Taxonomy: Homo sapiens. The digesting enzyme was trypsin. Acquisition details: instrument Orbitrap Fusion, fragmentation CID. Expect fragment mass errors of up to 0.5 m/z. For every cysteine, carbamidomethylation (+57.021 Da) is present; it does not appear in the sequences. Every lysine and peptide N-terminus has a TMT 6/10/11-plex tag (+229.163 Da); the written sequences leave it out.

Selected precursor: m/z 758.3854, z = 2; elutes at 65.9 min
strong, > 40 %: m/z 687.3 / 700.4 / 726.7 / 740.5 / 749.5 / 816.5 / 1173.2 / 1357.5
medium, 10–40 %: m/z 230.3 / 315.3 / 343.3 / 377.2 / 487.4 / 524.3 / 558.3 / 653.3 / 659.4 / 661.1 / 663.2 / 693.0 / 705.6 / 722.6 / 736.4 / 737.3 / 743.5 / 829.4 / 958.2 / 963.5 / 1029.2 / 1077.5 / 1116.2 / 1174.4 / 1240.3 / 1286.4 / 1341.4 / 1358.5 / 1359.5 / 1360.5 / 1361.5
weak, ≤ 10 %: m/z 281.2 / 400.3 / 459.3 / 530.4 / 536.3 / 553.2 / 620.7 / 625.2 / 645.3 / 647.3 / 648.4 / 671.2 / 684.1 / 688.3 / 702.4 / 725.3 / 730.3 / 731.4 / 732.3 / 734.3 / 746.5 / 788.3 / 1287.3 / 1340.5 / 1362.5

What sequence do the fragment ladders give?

The precursor is at m/z 758.3854, its charge is 2+, and its neutral mass is 1514.756 Da.

y ladder (C-terminus first), start = water + proton (19.018):
y? 553.2: +534.2 = a stretch that the mass alone does not identify
y? 700.4: +147.2 = F
y? 829.4: +129.0 = E
y? 958.2: +128.8 = E
y? 1116.2: +158.0 = perhaps A + S, or G + T (order unknown)
y? 1173.2: +57.0 = G
From the final y ion to the whole peptide (MH+): 342.6 = L/I with the terminal +229.16

The b ions, taken from the N-terminus, build up from a proton (1.007):
b1 343.3: +342.3 = L/I with the terminal +229.16
b2 400.3: +57.0 = G
b3 487.4: +87.1 = S
b4 558.3: +70.9 = A
b5 687.3: +129.0 = E
b6 816.5: +129.2 = E
b7 963.5: +147.0 = F
b8 1077.5: +114.0 = N
b10 1341.4: +263.9 = perhaps T + Y (order unknown)
Remaining mass between the last b ion and MH+ - H2O: 156.4 = R

These singly charged ions give only part of the sequence: LGSAEEFN[263.9]R. I and L are not distinguished.

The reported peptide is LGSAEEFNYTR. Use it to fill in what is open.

263.9 Da is YT, whose residues add up to 264.111.
The whole peptide comes to 1514.757 Da, against 1514.756 measured.

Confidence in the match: 0.99
Annotated peaks: 816.5 [b(6)], 700.4 [y(5)], 1173.2 [y(10)], 749.5 [p-18^2], 687.3 [b(5)], 1077.5 [b(8)], 829.4 [y(6)], 963.5 [b(7)], 343.3 [b(1)], 1174.4 [y(10) 13C], 1341.4 [b(10)], 558.3 [b(4)], 487.4 [b(3)], 1116.2 [y(9)], 958.2 [y(7)], 315.3 [a(1)], 400.3 [b(2)], 536.3 [y(4)-17], 530.4 [a(4)], 459.3 [a(3)], 688.3 [b(5) 13C], 553.2 [y(4)]